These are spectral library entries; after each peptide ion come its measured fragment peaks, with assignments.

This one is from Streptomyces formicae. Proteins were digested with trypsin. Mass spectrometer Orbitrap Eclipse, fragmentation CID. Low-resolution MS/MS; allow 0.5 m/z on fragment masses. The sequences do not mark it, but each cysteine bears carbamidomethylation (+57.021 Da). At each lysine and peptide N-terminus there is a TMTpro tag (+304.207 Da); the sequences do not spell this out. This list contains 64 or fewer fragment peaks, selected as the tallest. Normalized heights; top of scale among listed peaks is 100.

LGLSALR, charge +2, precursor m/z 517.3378
m=175.1 i=16 = y1
m=230.1 i=4
m=271.2 i=7
m=274.6 i=7
m=329.2 i=5
m=342.1 i=4
m=344.1 i=4
m=364.7 i=7
m=380.2 i=4
m=390.3 i=4 = a1
m=404.3 i=14
m=418.3 i=25 = b1
m=451.3 i=5
m=470.8 i=4
m=473.2 i=4
m=475.3 i=9 = b2
m=475.7 i=9
m=481.6 i=6
m=482.1 i=5
m=482.5 i=7
m=487.2 i=3
m=489.4 i=5
m=491.0 i=4
m=492.8 i=5
m=496.4 i=16
m=499.2 i=18
m=500.3 i=11
m=501.0 i=3
m=502.4 i=4
m=505.9 i=4
m=508.3 i=41 = precursor-H2O++
m=508.8 i=7
m=548.4 i=4
m=559.2 i=4
m=566.4 i=4
m=588.3 i=5
m=596.4 i=4
m=616.3 i=19 = y6
m=657.4 i=4 = b4-H2O
m=672.4 i=10
m=673.3 i=13
m=675.4 i=7 = b4
m=697.8 i=6
m=728.4 i=4 = b5-H2O
m=746.5 i=28 = b5
m=759.4 i=4
m=802.4 i=6
m=804.4 i=11
m=856.5 i=4
m=858.4 i=6
m=859.5 i=44 = b6
m=860.5 i=4 = b6 iso1
m=872.5 i=17
m=873.1 i=5
m=873.5 i=100
m=874.5 i=35
m=875.5 i=45
m=876.5 i=63
m=877.5 i=37
m=878.5 i=54
m=879.5 i=37
m=902.5 i=7
m=903.3 i=4
m=904.4 i=5
Conf.: 0.99

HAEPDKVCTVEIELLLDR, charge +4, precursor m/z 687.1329
m=301.2 i=7
m=321.7 i=6 = b3++
m=387.8 i=5
m=403.3 i=11 = y3
m=451.3 i=8
m=452.4 i=17
m=462.5 i=13
m=462.9 i=6
m=478.8 i=7
m=487.9 i=61
m=516.3 i=26 = y4
m=528.3 i=10
m=532.4 i=8
m=537.4 i=100
m=543.9 i=17
m=550.1 i=9
m=562.3 i=6
m=574.2 i=5
m=576.7 i=14
m=577.1 i=15
m=582.7 i=9
m=594.4 i=9
m=625.6 i=30
m=626.0 i=40 = b11+++
m=626.9 i=16
m=629.4 i=15 = y5
m=630.4 i=8 = y5 iso1
m=630.8 i=13
m=642.3 i=14 = b3
m=642.8 i=12
m=643.4 i=17
m=644.0 i=6
m=645.5 i=12
m=651.9 i=88
m=652.5 i=21
m=660.2 i=17
m=660.9 i=10
m=661.3 i=10
m=663.5 i=26
m=664.0 i=8
m=669.3 i=6
m=678.3 i=7
m=702.4 i=26 = y15+++
m=706.4 i=16
m=706.7 i=15
m=707.1 i=5
m=744.0 i=11
m=744.4 i=17
m=744.8 i=10
m=758.5 i=16 = y6
m=759.4 i=6 = y6 iso1
m=774.5 i=11
m=782.2 i=16
m=871.6 i=11 = y7
m=872.5 i=5 = y7 iso1
m=903.5 i=11
m=938.5 i=7
m=956.5 i=5
m=974.6 i=18
m=1000.6 i=14 = y8
m=1001.6 i=7 = y8 iso1
m=1052.6 i=5
m=1053.1 i=9 = y15++
m=1073.6 i=21
Conf.: 0.98

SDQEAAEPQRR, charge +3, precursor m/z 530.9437
m=175.1 i=8 = y1
m=270.1 i=10
m=276.1 i=6
m=278.6 i=39 = y4++
m=279.2 i=10
m=382.2 i=5
m=382.6 i=17
m=383.1 i=6
m=414.2 i=100 = y7++
m=414.8 i=17
m=415.2 i=5
m=418.2 i=17 = b5++
m=418.7 i=6
m=478.2 i=6
m=478.7 i=10 = y8++
m=495.6 i=4
m=496.3 i=5
m=499.2 i=4
m=507.3 i=69 = b2
m=508.2 i=13 = b2 iso1
m=508.8 i=14
m=509.3 i=4
m=511.2 i=6
m=513.1 i=23
m=514.3 i=14
m=517.0 i=5
m=521.2 i=4
m=521.7 i=15
m=522.2 i=24
m=524.8 i=9
m=525.2 i=19 = precursor-H2O+++
m=533.8 i=4 = y9-H2O++
m=534.3 i=7
m=539.3 i=26 = y4-NH3
m=540.3 i=6 = y4-NH3 iso1
m=542.8 i=90 = y9++
m=543.4 i=33
m=556.4 i=14 = y4
m=635.3 i=15 = b3
m=668.4 i=11
m=706.8 i=5
m=707.3 i=11
m=708.9 i=43 = b10++
m=709.4 i=14
m=709.9 i=5
m=715.4 i=4
m=715.8 i=96
m=716.4 i=81
m=717.3 i=39
m=717.9 i=72
m=718.6 i=92
m=719.5 i=6
m=730.3 i=8
m=730.9 i=9
m=731.7 i=10
m=732.2 i=6
m=739.4 i=10 = y6-NH3
m=758.4 i=11
m=764.4 i=47 = b4
m=765.4 i=11 = b4 iso1
m=810.5 i=7 = y7-NH3
m=835.3 i=9 = b5
m=906.5 i=4 = b6
m=1035.5 i=22 = b7
Conf.: 0.99

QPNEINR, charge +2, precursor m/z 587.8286
m=272.1 i=7 = y2-NH3
m=305.2 i=5
m=387.2 i=6
m=402.2 i=40 = y3
m=405.2 i=11 = a1
m=433.3 i=97 = b1
m=433.9 i=4
m=467.2 i=7
m=499.2 i=4
m=499.6 i=13
m=519.1 i=7
m=521.3 i=10
m=527.3 i=10
m=531.4 i=8 = y4
m=534.3 i=8
m=535.2 i=22
m=535.6 i=8
m=552.5 i=19
m=553.0 i=20
m=557.3 i=7
m=557.9 i=8
m=561.7 i=14
m=565.1 i=7
m=565.6 i=9
m=566.9 i=10
m=570.3 i=69
m=572.5 i=7
m=578.5 i=9
m=578.8 i=65
m=579.3 i=86 = precursor-H2O++
m=605.7 i=4
m=644.4 i=7 = b3
m=645.3 i=6
m=654.4 i=6
m=655.4 i=6
m=656.2 i=8
m=725.4 i=7 = y6-NH3
m=742.4 i=100 = y6
m=743.4 i=5 = y6 iso1
m=756.3 i=4 = b4-NH3
m=773.4 i=44 = b4
m=870.3 i=7
m=886.5 i=28 = b5
m=943.5 i=7
m=945.4 i=17
m=997.5 i=5
m=1000.5 i=29 = b6
m=1001.6 i=4 = b6 iso1
m=1002.5 i=6
m=1013.5 i=20
m=1014.0 i=6
m=1014.5 i=96
m=1015.5 i=26
m=1016.5 i=43
m=1017.5 i=80
m=1018.5 i=43
m=1018.9 i=4
m=1019.5 i=39
m=1020.0 i=4
m=1020.5 i=51
m=1043.4 i=4
m=1044.5 i=5
m=1046.5 i=4
m=1048.5 i=4
Conf.: 0.99